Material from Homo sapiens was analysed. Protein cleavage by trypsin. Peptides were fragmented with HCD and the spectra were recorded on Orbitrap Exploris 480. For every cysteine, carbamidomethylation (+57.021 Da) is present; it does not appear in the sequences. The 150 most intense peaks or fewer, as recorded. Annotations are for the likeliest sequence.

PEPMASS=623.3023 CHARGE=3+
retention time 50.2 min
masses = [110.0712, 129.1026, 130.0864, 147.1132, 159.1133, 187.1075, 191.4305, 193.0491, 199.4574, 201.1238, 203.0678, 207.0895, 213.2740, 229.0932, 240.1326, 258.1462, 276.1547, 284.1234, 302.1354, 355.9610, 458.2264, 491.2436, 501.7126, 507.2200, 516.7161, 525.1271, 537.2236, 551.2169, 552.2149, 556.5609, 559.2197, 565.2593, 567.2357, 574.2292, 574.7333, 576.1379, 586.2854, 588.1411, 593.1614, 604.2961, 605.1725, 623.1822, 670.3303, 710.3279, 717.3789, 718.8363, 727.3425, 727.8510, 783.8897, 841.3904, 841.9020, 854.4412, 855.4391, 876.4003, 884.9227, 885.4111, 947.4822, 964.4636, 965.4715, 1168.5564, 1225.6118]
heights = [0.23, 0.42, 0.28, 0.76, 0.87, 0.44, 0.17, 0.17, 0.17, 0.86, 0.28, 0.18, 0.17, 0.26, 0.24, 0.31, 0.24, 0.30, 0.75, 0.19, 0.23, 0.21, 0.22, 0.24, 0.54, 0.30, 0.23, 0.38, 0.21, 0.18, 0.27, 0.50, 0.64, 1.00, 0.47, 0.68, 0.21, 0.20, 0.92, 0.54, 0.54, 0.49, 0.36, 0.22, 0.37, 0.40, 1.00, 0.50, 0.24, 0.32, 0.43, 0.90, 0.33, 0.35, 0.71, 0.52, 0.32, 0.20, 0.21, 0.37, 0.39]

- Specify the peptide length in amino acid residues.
  The peptide is 16 residues long.

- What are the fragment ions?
  - 110.0712: imm. H
- 129.1026: y1-H2O
- 130.0864: y1-NH3
- 147.1132: y1
- 159.1133: a2
- 187.1075: b2
- 203.0678: internal-SD
- 229.0932: internal-NN
- 258.1462: y2-H2O
- 276.1547: y2
- 284.1234: b3-H2O
- 302.1354: b3
- 458.2264: y4-NH3
- 586.2854: y5-H2O
- 604.2961: y5
- 670.3303: y11++
- 717.3789: y6
- 718.8363: y12-NH3++
- 727.3425: y12++
- 727.8510: y12++ M+1
- 783.8897: y13++
- 841.3904: y14++
- 854.4412: y7
- 855.4391: y7 M+1
- 876.4003: y15-NH3++
- 884.9227: y15++
- 965.4715: y8-NH3
- 1168.5564: y9
- 1225.6118: y10

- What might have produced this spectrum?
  {"VSDINNGWQHLEQAEK": "99%"}

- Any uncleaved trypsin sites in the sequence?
  No missed cleavages.

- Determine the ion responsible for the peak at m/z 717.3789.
  The peak at m/z 717.3789 comes from y6, that is, the last 6 residues (LEQAEK), charge 1+.